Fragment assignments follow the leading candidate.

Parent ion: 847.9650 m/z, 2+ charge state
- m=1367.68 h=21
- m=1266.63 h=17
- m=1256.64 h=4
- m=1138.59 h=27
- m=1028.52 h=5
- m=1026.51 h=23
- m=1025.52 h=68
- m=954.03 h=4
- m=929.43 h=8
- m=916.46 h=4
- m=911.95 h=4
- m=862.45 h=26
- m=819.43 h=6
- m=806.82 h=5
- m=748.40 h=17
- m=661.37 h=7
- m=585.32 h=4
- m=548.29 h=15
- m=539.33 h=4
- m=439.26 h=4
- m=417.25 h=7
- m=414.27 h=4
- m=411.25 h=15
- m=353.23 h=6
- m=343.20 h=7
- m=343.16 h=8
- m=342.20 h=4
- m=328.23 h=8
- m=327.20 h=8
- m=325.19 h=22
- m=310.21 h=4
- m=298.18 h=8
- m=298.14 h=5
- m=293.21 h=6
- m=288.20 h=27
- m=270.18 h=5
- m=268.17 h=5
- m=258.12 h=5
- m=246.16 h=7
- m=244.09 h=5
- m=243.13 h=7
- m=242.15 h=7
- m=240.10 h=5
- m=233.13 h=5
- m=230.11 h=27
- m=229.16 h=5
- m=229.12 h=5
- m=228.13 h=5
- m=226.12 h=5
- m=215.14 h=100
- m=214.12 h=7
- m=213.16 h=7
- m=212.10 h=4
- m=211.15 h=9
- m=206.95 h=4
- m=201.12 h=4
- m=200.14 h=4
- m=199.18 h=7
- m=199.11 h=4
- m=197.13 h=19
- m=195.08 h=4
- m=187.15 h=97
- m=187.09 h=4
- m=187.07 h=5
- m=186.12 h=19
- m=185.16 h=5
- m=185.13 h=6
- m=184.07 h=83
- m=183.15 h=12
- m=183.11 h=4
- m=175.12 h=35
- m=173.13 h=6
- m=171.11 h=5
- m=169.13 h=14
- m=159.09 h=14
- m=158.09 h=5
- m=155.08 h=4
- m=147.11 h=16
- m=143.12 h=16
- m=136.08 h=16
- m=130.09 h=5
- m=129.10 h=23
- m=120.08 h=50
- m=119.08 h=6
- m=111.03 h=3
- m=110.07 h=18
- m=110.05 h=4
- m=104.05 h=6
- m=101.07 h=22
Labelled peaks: 175.12 y(1) | 288.20 y(2) | 417.25 y(3) | 548.29 y(4) | 661.37 y(5) | 748.40 y(6) | 862.45 y(7) | 1025.52 y(8) | 1138.59 y(9) | 1266.63 y(10) | 1367.68 y(11) | 215.14 b(2) | 328.23 b(3) | 158.09 y(1)-NH3 | 197.13 b(2)-H2O | 310.21 b(3)-H2O | 411.25 b(4)-H2O | 539.33 b(5)-H2O | 187.15 a(2) | 173.13 int. SI-CO | 183.11 int. SI-H2O | 201.12 int. SI | 212.10 int. TQ-H2O | 230.11 int. TQ | 242.15 int. QL | 243.13 int. EL | 325.19 int. LTQ-H2O | 343.20 int. LTQ | 101.07 immonium Q | 104.05 immonium M | 136.08 immonium Y
Sequences that fit:
#1 TLLTQLYNSIMELR (prob. 99%)
Mods: none; Precursor mass error: +4.8 ppm; Share of listed intensity explained: 55%; Bonds covered: 12 of 13; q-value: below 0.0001; Species: Neurospora crassa

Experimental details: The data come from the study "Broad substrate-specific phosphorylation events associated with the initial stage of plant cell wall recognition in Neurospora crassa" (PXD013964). The sample was prepared from Neurospora crassa. Mycelia lysed, reduced, alkylated, trypsin digested, C18 desalted; 200 µg peptides enriched for phosphopeptides by Fe3+-NTA IMAC; label-free LC-MS/MS on Q Exactive (HF) for global and phospho-proteome. Sample details: strain: FGSC 2489; genotype: wild type; medium: Vogel's salts, pre-grown on 2% sucrose; treatment: D-xylose; dose: 2 mM; time: 2 minute. Enzyme used for proteolysis: trypsin.